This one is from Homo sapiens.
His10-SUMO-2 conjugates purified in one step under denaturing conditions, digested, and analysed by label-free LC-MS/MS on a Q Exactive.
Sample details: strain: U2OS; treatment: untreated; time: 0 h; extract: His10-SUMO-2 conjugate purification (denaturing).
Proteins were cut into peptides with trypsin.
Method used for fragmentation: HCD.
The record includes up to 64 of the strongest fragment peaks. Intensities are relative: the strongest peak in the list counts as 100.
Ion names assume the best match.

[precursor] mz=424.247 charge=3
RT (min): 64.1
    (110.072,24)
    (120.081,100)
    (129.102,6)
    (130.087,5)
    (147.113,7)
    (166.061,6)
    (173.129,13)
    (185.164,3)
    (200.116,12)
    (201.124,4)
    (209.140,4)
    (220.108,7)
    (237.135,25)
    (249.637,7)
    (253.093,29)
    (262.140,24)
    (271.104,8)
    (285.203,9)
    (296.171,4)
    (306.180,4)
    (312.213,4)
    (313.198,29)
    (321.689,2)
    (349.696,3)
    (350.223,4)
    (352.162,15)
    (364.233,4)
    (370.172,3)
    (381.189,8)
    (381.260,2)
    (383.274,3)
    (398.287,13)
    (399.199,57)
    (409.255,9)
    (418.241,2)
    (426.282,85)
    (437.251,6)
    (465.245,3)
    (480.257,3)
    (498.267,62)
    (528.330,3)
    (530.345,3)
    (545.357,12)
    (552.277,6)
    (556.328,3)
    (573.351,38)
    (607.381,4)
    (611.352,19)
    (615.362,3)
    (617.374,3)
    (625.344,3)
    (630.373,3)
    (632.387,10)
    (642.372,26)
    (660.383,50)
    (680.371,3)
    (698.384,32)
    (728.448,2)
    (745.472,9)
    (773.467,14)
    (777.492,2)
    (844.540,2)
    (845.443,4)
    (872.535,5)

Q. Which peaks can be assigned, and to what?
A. 120.081 = immonium F, 426.282 = b3, 498.267 = y4, 399.199 = y3, 660.383 = b5, 573.351 = b4, 698.384 = y6, 253.093 = internal HD, 313.198 = b2, 642.372 = b5-H2O, 237.135 = internal VH, 262.140 = y2, 110.072 = immonium H, 611.352 = y5, 352.162 = internal VHD, 773.467 = b6, 398.287 = a3, 173.129 = internal SI-CO, 545.357 = a4, 200.116 = b1, 632.387 = a5, 745.472 = a6, 285.203 = a2, 409.255 = b3-NH3, 381.189 = y3-H2O, 249.637 = y4^2, 147.113 = y1, 129.102 = y1-H2O, 437.251 = internal SIVH, 130.087 = y1-NH3, 872.535 = b7, 845.443 = y7, 306.180 = y5^2, 209.140 = internal VH-CO, 296.171 = b2-NH3, 201.124 = internal SI, 556.328 = b4-NH3, 480.257 = y4-H2O, 465.245 = internal IVHD, 349.696 = y6^2, 680.371 = y6-H2O, 418.241 = precursor-H2O^3, 844.540 = a7, 321.689 = b5-H2O^2

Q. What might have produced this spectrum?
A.
  (+43.01)-RILFSIVHDK	almost certain, 99%

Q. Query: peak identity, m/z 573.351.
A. Ion b4 is the peak at m/z 573.351: the first 4 residues (RILF), charge 1+.